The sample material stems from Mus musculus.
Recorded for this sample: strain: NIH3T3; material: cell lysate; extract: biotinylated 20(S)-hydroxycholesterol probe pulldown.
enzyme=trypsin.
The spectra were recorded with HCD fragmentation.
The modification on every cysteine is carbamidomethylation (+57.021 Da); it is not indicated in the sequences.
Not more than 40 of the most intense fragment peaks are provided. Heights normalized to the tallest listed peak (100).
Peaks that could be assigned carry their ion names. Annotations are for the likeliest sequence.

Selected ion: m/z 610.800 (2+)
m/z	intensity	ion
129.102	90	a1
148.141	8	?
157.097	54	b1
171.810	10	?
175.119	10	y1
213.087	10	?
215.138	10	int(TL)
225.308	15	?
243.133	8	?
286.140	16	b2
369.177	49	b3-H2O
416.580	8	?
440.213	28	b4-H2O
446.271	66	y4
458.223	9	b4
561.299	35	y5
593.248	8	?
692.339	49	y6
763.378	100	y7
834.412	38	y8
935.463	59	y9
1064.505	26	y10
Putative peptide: (carb)-IETAAMDGTLR
Confidence: 90%
Lower-ranked matches: none
Mods: carbamylation on the N-terminus
Elemental formula: C49H85N15O19S
Calculated mass: 1219.5867 Da
Matched intensity: 91%
Protein: Prolow-density lipoprotein receptor-related protein 1 (Lrp1, Q91ZX7)